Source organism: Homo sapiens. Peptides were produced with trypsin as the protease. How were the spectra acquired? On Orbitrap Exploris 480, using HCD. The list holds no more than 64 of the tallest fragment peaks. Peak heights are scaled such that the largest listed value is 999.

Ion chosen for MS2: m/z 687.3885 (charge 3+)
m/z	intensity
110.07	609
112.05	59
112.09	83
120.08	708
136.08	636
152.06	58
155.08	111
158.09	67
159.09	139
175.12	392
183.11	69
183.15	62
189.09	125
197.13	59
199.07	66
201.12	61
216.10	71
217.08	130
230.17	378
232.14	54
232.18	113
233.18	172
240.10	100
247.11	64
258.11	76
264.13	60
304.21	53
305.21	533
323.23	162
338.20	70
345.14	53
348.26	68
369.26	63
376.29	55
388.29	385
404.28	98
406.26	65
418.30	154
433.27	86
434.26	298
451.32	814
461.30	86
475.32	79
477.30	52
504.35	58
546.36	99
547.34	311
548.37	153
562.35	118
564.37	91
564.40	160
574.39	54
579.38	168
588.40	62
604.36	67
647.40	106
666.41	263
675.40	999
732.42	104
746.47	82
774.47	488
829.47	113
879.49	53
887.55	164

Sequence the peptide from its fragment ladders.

In neutral form, the 3+ precursor at m/z 687.3885 has a mass of 2059.144 Da.

y ladder, starting at 19.018 for water plus a proton, read from the C-terminus:
y1 451.32: +432.30 = K(+304.21)
y2 579.38: +128.06 = Q
y3 666.41: +87.03 = S
y4 829.47: +163.06 = Y
Step from the final y ion to the whole peptide (MH+): 1230.68 = an unresolved gap

Take a proton (1.007) as the start and read the b series from the N-terminus:
b1 434.26: +433.25 = E with the terminal +304.21
b2 547.34: +113.08 = L/I
b3 675.40: +128.06 = Q
b4 774.47: +99.07 = V
b5 887.55: +113.08 = L/I

Across the two ladders, b 887.55 to the complement of y 829.47: 344.14 = an unresolved gap

Together the steps give (+304.21)-ELQVL[344.14 Da]YSQK(+304.21), with each open stretch written as its mass. Each L may be isoleucine.

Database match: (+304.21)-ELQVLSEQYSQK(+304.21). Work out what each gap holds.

SEQ accounts for the 344.14 gap (calc. 344.133).
Peptide mass: 2059.145 Da (calculated).

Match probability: 0.99
Explained peaks:
| m/z | ion |
|---|---|
| 451.32 | y(1) |
| 579.38 | y(2) |
| 666.41 | y(3) |
| 829.47 | y(4) |
| 434.26 | b(1) |
| 547.34 | b(2) |
| 675.40 | b(3) |
| 774.47 | b(4) |
| 887.55 | b(5) |
| 562.35 | y(2)-17 |
| 406.26 | a(1) |
| 647.40 | a(3) |
| 746.47 | a(4) |
| 345.14 | int. SEQ |
| 136.08 | Y immonium |
| 305.21 | tag ion |